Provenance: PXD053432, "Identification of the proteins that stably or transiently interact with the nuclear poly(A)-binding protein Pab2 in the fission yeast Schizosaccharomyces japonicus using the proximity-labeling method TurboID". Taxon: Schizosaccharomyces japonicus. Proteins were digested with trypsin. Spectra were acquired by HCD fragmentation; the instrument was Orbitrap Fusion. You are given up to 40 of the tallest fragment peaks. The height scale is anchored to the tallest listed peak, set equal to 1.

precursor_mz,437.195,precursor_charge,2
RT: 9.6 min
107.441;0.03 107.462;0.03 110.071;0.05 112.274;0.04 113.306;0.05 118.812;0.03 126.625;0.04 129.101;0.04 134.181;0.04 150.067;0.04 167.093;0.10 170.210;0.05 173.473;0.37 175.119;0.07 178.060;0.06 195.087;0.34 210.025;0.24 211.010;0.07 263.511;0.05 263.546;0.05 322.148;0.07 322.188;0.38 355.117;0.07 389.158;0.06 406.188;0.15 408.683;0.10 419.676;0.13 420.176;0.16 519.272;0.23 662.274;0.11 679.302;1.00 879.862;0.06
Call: GHC[Carbamidomethyl]IAC[Carbamidomethyl]R (prob. 0.99)
Chemical formula: C33H56N14O10S2
Monoisotopic mass: 872.3745 Da
Explained intensity: 53%
Cleavages seen: 5 of 6
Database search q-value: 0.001
Organism: Schizosaccharomyces japonicus
Observed mass: 872.375 Da
Residues the ladder does not order: A5-C6
Annotation: 175.12 -> y(1), 406.19 -> y(3), 519.27 -> y(4), 679.30 -> y(5), 408.68 -> y(6)^2+, 195.09 -> b(2), 355.12 -> b(3), 389.16 -> y(3)-17, 662.27 -> y(5)-17, 167.09 -> a(2), 110.07 -> immonium H